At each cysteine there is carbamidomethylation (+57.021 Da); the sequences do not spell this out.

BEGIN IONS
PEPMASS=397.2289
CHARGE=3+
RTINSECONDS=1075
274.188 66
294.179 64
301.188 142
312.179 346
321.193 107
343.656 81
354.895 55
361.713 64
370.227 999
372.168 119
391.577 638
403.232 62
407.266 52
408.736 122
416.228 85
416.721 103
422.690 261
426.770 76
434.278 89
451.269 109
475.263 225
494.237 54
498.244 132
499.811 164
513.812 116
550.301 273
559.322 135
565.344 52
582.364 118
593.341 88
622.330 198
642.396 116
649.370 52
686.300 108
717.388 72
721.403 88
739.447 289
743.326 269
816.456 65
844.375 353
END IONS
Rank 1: QVIQVFGDRK 90%
PTMs: none; Mass error: +2.8 ppm; Intensity explained: 12%; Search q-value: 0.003; Species: Myxococcus xanthus; Residues whose order the peaks leave open: Q1-Q4, G7-K10
Assigned peaks:
416.228 y7-H2O++
416.721 y7-NH3++
451.269 b4-H2O+
475.263 y4+
622.330 y5+
721.403 y6+
Another precursor seems to contribute: FSITGGMADHR (3+), giving y2+ 312.179, y4+ 498.244, y6+ 686.300, y7+ 743.326, y8+ 844.375

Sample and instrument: Species of origin: Myxococcus xanthus DK 1622. The sample: strain: DK1622 background; material: cells. Protein cleavage by trypsin. Tandem mass spectra were obtained on Orbitrap Exploris 480 by means of HCD fragmentation.